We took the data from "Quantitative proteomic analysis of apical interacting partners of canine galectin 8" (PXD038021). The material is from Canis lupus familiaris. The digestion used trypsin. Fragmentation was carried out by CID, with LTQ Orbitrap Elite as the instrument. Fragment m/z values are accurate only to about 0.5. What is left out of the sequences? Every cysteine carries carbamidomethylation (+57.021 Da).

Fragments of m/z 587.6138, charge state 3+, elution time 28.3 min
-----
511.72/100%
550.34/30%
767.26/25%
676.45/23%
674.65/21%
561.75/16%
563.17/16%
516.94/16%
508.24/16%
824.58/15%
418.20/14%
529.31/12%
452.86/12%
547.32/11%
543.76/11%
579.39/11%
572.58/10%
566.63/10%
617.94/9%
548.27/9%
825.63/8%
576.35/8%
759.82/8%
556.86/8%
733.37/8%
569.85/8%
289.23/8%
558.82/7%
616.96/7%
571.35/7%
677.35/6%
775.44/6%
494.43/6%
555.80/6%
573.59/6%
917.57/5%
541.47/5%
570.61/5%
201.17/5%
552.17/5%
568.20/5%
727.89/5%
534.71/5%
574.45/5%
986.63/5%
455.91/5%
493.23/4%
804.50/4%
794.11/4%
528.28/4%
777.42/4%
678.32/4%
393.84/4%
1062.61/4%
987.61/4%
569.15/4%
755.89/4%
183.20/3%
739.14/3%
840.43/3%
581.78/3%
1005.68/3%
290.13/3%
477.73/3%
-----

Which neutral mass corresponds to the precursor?
Take the m/z, subtract 1.00728, multiply what remains by 3, and you get 1759.820 Da.

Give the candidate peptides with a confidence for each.
LDGKDAEEKVEEENR (confidence 99%)

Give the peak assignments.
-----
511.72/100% y13+++
550.34/30% y14+++
767.26/25% y13++
676.45/23% y5+
674.65/21% y11++
561.75/16% ?
563.17/16% ?
516.94/16% y8++
508.24/16% ?
824.58/15% y14++
418.20/14% y3+
529.31/12% b5+
452.86/12% ?
547.32/11% y4+
543.76/11% b10++
579.39/11% ?
572.58/10% ?
566.63/10% ?
617.94/9% ?
548.27/9% ?
825.63/8% ?
576.35/8% ?
759.82/8% ?
556.86/8% ?
733.37/8% ?
569.85/8% ?
289.23/8% y2+
558.82/7% ?
616.96/7% y10++
571.35/7% ?
677.35/6% y5+ isotope
775.44/6% y6+
494.43/6% ?
555.80/6% ?
573.59/6% ?
917.57/5% ?
541.47/5% ?
570.61/5% ?
201.17/5% a2+
552.17/5% ?
568.20/5% ?
727.89/5% ?
534.71/5% ?
574.45/5% ?
986.63/5% b9+
455.91/5% ?
493.23/4% ?
804.50/4% ?
794.11/4% b14++
528.28/4% ?
777.42/4% ?
678.32/4% ?
393.84/4% ?
1062.61/4% ?
987.61/4% b9+ isotope
569.15/4% ?
755.89/4% ?
183.20/3% ?
739.14/3% ?
840.43/3% b8-H2O+
581.78/3% ?
1005.68/3% ?
290.13/3% ?
477.73/3% ?
-----

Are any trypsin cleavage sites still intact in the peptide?
Yes, 2: after K4 and K9.

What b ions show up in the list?
b5, b9, b10 and b14.